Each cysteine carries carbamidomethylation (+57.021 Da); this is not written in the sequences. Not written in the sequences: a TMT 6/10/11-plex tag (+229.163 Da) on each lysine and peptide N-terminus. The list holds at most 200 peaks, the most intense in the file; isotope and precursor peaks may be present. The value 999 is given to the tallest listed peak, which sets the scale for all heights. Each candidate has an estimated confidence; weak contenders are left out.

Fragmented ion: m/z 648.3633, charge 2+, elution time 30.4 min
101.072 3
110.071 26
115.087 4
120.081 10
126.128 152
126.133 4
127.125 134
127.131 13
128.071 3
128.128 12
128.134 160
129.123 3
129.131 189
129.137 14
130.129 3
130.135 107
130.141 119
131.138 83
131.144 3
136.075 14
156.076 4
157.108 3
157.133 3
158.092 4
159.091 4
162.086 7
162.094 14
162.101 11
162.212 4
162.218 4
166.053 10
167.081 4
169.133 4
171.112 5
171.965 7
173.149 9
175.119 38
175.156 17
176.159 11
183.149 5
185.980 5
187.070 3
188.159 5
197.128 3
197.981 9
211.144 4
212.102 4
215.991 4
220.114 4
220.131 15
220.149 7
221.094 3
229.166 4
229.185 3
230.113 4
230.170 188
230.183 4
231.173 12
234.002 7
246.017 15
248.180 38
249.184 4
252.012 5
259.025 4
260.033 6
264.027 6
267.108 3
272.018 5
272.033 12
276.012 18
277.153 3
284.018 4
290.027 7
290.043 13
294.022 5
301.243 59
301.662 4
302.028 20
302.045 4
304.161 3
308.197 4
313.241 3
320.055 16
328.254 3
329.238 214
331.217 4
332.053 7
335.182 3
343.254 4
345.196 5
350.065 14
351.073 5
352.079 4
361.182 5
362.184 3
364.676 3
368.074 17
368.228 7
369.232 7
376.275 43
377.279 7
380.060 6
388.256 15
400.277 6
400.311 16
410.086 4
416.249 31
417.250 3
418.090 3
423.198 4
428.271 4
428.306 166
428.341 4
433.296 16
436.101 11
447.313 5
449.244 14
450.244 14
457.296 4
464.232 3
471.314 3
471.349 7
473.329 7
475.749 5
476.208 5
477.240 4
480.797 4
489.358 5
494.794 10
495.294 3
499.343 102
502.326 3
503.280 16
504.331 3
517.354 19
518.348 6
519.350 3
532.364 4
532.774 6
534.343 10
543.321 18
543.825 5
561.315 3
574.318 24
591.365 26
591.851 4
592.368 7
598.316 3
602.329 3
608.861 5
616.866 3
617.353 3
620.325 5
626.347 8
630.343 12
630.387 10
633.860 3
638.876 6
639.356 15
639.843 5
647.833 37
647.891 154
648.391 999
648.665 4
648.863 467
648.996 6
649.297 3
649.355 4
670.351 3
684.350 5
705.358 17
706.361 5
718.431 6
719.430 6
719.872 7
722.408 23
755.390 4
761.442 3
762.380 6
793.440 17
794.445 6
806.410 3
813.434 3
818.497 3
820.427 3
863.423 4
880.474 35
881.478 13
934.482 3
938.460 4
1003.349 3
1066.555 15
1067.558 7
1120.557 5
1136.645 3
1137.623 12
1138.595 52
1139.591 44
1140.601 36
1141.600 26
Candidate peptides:
1. WSAMGTGK: 99%
PTMs: only the fixed ones
Chemical formula: C52[13C]8H96N12[15N]2O15S
Theoretical neutral mass: 1294.7109 Da
Intensity explained: 31%
Cleavages seen: 7 of 7
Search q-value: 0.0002
Taxon: Oceanidesulfovibrio marinus
Order not fixed by the main ion series: none
Annotation: 376.28 = y(1) +K; 433.30 = y(2) +G; 534.34 = y(3) +T; 591.37 = y(4) +G; 722.41 = y(5) +M; 793.44 = y(6) +A; 880.47 = y(7) +S; 416.25 = b(1) +W; 503.28 = b(2) +S; 574.32 = b(3) +A; 705.36 = b(4) +M; 762.38 = b(5) +G; 863.42 = b(6) +T; 388.26 = a(1); 639.36 = prec-H2O 2+; 639.84 = prec-NH3 2+; 159.09 = imm W; 230.17 = whole tag; 126.13 = reporter; 126.13 = reporter; 127.13 = reporter; 127.13 = reporter; 128.13 = reporter; 128.13 = reporter; 129.13 = reporter; 129.14 = reporter; 130.13 = reporter; 130.14 = reporter; 130.14 = reporter; 131.14 = reporter; 131.14 = reporter; 231.17 = whole tag isotope; 377.28 = y(1) isotope; 417.25 = b(1) isotope; 592.37 = y(4) isotope; 706.36 = b(4) isotope; 794.45 = y(6) isotope; 881.48 = y(7) isotope

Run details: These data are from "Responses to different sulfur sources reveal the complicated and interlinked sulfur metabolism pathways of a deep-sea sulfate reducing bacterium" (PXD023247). In terms of species, the sample is from Oceanidesulfovibrio marinus. Digestion of the proteins employed trypsin. Fragmentation: HCD; instrument: Q Exactive Plus.